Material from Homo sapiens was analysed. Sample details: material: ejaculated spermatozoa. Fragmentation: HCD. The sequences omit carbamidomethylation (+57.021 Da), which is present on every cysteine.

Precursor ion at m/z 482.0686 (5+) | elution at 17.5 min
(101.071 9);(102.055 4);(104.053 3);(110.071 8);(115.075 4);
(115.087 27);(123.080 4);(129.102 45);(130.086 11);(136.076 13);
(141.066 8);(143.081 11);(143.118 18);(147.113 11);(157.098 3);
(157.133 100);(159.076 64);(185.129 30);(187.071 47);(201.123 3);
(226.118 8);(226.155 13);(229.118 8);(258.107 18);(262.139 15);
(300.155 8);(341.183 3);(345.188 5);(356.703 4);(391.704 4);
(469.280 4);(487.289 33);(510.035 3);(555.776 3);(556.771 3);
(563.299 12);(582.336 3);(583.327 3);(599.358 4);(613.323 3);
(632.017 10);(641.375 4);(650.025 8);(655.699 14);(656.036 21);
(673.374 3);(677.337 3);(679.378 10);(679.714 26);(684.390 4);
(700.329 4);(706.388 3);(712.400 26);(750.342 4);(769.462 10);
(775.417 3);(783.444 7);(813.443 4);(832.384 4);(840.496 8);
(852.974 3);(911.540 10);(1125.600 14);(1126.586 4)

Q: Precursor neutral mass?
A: Mass (neutral) 2405.307 Da, computed as (m/z − 1.00728) × 5.

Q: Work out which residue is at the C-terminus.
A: Lysine, symbol K.

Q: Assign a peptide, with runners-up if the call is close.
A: {"ALDAAAGITRNVKPSQTPQPKDK": 0.99}

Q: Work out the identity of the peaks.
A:
  147.113 y1
  262.139 y2
  487.289 y4
  712.400 y6
  356.703 y6++
  813.443 y7
  1125.600 y10
  563.299 y10++
  632.017 y17+++
  655.699 y18+++
  679.378 y19+++
  185.129 b2
  300.155 b3
  641.375 b13++
  129.102 y1-H2O
  130.086 y1-NH3
  469.280 y4-H2O
  157.133 a2
  258.107 internal DAA
  341.183 internal PKD
  101.071 imm(Q)
  656.036 y18+++ 13C

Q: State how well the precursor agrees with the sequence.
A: +1.6 ppm, based on a calculated m/z of 482.0678.

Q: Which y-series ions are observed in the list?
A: y1, y2, y4, y6, y7, y10, y17, y18 and y19.